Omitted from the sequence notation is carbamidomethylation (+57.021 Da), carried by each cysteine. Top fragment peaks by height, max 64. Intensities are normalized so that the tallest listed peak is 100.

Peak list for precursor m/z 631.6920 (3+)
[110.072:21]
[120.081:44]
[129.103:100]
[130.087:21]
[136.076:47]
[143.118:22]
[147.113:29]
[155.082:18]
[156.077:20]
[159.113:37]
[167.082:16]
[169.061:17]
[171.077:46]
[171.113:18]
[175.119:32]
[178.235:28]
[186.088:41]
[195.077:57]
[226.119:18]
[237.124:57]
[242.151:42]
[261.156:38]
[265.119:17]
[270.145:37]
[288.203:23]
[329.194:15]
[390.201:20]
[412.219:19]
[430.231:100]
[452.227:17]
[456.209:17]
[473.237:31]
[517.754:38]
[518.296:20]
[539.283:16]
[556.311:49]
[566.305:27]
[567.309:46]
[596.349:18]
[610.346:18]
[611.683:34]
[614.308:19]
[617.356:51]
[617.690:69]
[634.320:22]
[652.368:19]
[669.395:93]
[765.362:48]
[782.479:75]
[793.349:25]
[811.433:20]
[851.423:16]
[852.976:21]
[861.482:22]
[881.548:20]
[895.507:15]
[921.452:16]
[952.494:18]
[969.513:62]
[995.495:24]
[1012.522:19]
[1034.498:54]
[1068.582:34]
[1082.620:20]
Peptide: KGLEQLLVGGSHLK(+43.01)ENK
Confidence in the match: 0.55
Competing matches: other (0.45)
Assignments: imm. H (110.072) | y1-H2O (129.103) | y1-NH3 (130.087) | y1 (147.113) | y2 (261.156) | b5-NH3^2 (270.145) | y3 (390.201) | b5-NH3 (539.283) | b5 (556.311) | b12^2 (610.346) | b6-NH3 (652.368) | b6 (669.395) | b7 (782.479) | b8 (881.548) | y9-NH3 (995.495) | y9 (1012.522) | b11 (1082.620)

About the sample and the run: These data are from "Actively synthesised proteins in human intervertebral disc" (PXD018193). The sample was sourced from Homo sapiens. Experimental condition: material: nucleus pulposus; clinical group: adolescent idiopathic scoliosis (young, non-degenerated); treatment: ex vivo explant culture with heavy arginine and lysine in hypoxia (1% oxygen); time: 7 days; medium: arginine- and lysine-free alpha-MEM with 10% dialysed FBS, Arg6 and Lys4. The protease here was trypsin. Instrument used: Orbitrap Fusion Lumos. Fragmentation used: HCD.